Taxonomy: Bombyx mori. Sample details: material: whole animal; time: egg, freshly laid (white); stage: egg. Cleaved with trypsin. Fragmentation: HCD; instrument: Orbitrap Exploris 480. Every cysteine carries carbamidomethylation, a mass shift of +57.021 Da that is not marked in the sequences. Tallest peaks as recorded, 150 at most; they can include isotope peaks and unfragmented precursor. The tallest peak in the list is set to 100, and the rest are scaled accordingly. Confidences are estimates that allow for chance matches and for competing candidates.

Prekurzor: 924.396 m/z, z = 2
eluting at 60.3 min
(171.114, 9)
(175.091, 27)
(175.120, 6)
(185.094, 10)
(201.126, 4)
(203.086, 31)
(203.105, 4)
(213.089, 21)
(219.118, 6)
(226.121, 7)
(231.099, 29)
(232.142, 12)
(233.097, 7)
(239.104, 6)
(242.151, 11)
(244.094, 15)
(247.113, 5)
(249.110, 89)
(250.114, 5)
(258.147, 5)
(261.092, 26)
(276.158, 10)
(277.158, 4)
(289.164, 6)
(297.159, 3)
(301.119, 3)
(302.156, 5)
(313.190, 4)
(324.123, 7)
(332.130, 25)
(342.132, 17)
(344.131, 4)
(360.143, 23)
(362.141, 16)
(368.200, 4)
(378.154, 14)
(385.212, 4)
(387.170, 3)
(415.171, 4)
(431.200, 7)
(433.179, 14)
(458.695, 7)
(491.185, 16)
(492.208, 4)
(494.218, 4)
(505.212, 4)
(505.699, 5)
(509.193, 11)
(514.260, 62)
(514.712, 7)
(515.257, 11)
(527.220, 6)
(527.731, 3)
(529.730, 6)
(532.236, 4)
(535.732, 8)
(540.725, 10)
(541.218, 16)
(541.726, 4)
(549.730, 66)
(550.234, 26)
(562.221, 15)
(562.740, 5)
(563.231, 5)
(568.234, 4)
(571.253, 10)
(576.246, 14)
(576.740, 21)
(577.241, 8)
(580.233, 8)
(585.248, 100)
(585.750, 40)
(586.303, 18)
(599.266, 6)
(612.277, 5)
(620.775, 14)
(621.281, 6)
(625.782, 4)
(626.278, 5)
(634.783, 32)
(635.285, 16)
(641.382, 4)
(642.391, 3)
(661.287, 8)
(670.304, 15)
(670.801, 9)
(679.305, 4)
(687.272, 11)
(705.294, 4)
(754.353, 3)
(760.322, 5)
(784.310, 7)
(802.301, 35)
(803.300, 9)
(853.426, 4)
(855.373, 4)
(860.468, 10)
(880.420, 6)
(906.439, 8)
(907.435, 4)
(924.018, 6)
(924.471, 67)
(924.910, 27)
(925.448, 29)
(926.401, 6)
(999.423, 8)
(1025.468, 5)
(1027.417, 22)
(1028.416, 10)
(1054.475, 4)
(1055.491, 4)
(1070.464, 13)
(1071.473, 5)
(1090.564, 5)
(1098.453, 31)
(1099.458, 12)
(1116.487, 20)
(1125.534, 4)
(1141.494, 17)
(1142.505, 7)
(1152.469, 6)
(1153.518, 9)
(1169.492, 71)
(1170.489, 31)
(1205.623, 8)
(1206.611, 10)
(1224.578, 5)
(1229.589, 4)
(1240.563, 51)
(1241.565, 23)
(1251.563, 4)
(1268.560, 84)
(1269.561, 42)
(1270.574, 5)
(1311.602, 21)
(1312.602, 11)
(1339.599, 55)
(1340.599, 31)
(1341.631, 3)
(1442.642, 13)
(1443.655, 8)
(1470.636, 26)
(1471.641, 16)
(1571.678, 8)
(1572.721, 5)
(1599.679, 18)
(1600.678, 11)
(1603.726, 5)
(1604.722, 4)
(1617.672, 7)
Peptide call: DQGDDRDPQAAVAMETE, 99%
PTMs: none
Matched intensity: 72%
Cleavages seen: 11 of 16
Protein: Proteasome subunit alpha type (A0A8R1WES0)
Position in protein: 260-276
Observed mass: 1846.777 Da
Order not shown by the fragments: D1-Q2, D4-R6, P8-Q9, T16-E17
Matched peaks: int. AV 171.114; int. AM-CO 175.091; int. DP-CO 185.094; int. AM 203.086; int. DP 213.089; int. PQ 226.121; y2-H2O 231.099; int. ME-CO 233.097; int. AAV 242.151; b2 244.094; y2 249.110; y2 13C 250.114; int. ME 261.092; int. PQA 297.159; b3 301.119; int. VAM 302.156; int. AAVA 313.190; int. AME 332.130; int. MET-H2O 344.131; y3-H2O 360.143; int. MET 362.141; y3 378.154; int. VAME 431.200; int. AMET 433.179; y4-H2O 491.185; b9-NH3++ 505.699; y4 509.193; b10-H2O++ 540.725; b10-NH3++ 541.218; b10++ 549.730; b10++ 13C 550.234; y5-H2O 562.221; b11-H2O++ 576.246; b11-NH3++ 576.740; b11-NH3++ 13C 577.241; y5 580.233; b11++ 585.248; b11++ 13C 585.750; b12-H2O++ 625.782; b12++ 634.783; b12++ 13C 635.285; y6-H2O 661.287; b13++ 670.304; b13++ 13C 670.801; y6 679.305; b6 687.272; b7 802.301; b7 13C 803.300; a9 999.423; b9 1027.417; b9 13C 1028.416; a10 1070.464; a10 13C 1071.473; b10 1098.453; b10 13C 1099.458; a11 1141.494; a11 13C 1142.505; b11-NH3 1152.469; b11 1169.492; b11 13C 1170.489; a12 1240.563; a12 13C 1241.565; b12 1268.560; b12 13C 1269.561; b12 13C2 1270.574; a13 1311.602; a13 13C 1312.602; b13 1339.599; b13 13C 1340.599; a14 1442.642; a14 13C 1443.655; b14 1470.636; b14 13C 1471.641; a15 1571.678; b15 1599.679; b15 13C 1600.678